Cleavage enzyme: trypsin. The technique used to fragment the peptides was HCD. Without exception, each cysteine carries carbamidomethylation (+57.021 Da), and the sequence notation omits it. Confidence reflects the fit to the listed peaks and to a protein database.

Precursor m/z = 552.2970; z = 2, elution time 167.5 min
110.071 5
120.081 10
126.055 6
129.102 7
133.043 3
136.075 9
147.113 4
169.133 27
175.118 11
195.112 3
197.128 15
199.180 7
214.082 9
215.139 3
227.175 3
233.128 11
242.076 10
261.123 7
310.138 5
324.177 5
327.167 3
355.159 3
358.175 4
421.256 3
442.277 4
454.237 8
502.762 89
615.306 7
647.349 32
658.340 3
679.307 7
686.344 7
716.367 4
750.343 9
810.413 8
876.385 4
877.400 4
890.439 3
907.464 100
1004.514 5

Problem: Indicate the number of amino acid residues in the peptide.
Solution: Length: 9 residues.

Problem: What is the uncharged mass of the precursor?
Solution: 1102.579 Da, from (m/z − 1.00728) × 2.

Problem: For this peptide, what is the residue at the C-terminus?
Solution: Arginine, i.e. R.

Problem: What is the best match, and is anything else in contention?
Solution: VPPYPEVFR
Confidence: very high

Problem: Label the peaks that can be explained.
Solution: 175.118 is y1 | 421.256 is y3 | 647.349 is y5 | 324.177 is y5 2+ | 810.413 is y6 | 907.464 is y7 | 454.237 is y7 2+ | 1004.514 is y8 | 502.762 is y8 2+ | 197.128 is b2 | 890.439 is y7-NH3 | 169.133 is a2 | 195.112 is internal PP | 233.128 is internal PY-CO | 261.123 is internal PY | 358.175 is internal PPY | 120.081 is imm(F) | 136.075 is imm(Y)

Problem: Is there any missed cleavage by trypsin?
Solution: There are none.

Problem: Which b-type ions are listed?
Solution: b2.